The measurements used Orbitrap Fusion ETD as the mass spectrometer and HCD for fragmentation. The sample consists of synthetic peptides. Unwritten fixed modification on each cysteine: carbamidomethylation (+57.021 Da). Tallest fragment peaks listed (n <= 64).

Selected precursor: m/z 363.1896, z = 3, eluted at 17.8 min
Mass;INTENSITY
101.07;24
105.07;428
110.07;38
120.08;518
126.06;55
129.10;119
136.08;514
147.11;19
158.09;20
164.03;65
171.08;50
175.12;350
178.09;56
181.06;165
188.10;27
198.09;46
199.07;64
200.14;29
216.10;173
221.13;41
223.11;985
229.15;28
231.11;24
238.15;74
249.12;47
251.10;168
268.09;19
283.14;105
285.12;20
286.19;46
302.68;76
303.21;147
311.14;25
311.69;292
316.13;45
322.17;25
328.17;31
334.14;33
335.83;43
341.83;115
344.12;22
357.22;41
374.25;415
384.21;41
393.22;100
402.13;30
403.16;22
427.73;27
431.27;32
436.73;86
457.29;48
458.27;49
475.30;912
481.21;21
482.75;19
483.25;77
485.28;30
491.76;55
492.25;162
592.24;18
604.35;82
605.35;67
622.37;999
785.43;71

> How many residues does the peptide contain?
9 amino acid residues.

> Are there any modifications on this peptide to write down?
None to report.

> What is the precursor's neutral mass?
1086.547 Da, i.e. (m/z − 1.00728) × 3.

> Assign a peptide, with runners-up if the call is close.
SQSYFTAKR (99%)

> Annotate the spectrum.
622.37  y5
223.11  internal SY-CO
475.30  y4
120.08  immonium F
136.08  immonium Y
374.25  y3
175.12  y1
311.69  y5++
216.10  b2
251.10  internal SY
492.25  y8-NH3++
303.21  y2
283.14  internal YF-CO
393.22  y6++
436.73  y7++
604.35  y5-H2O
302.68  y5-H2O++
238.15  y4++
785.43  y6
605.35  y5-NH3
199.07  b2-NH3
491.76  y8-H2O++
458.27  y4-NH3
457.29  y4-H2O
249.12  internal FT
198.09  b2-H2O
286.19  y2-NH3
221.13  internal FT-CO
384.21  y6-H2O++
357.22  y3-NH3
200.14  internal AK
229.15  y4-H2O++
427.73  y7-H2O++
188.10  a2
311.14  internal YF
101.07  immonium Q
231.11  internal FT-H2O
158.09  y1-NH3
285.12  b3-H2O